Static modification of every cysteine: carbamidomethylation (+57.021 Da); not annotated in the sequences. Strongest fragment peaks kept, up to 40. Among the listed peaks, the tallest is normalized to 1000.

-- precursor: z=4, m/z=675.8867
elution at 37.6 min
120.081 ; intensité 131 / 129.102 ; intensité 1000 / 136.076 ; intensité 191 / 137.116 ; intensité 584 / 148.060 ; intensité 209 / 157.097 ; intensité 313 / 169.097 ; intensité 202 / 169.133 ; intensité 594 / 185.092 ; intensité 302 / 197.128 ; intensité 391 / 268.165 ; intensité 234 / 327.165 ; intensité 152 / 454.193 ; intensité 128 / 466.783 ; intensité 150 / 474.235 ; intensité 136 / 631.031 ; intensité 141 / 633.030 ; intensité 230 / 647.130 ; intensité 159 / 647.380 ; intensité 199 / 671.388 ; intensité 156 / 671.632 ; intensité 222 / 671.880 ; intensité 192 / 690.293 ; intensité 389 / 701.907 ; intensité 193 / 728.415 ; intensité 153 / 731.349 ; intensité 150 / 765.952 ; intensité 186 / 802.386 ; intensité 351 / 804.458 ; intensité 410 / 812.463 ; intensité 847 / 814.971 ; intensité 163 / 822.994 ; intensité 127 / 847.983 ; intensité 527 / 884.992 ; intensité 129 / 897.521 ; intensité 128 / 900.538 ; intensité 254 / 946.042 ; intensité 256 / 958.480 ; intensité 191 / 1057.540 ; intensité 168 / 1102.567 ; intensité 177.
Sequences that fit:
* DMRQTVAVGVIKNVEKKSGGAGKVTK	very likely
Formula: C115H206N36O36S
Calculated mass: 2699.5116 Da
Backbone bonds with an ion: 10 of 25
Source protein: Elongation factor 1-alpha 2 (EEF1A2, Q05639)
Organism: Homo sapiens
Neutral mass: 2699.518 Da
Ions assigned: y1-18 (129.102) | y9 (804.458) | b7 (802.386) | y18(2+) (900.538) | b17(3+) (633.030) | precursor-17(4+) (671.632) | y25(4+)+i (647.380) | y14(2+) (701.907) | precursor-17(4+)+i (671.880) | b9 (958.480) | y15(2+) (765.952) | b10 (1057.540) | y25(4+) (647.130) | precursor-18(4+) (671.388) | b6 (731.349) | y10(2+) (466.783) | b16(2+) (884.992)

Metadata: The sample derives from Homo sapiens. Peptides were generated by digestion with trypsin. Ions fragmented via HCD.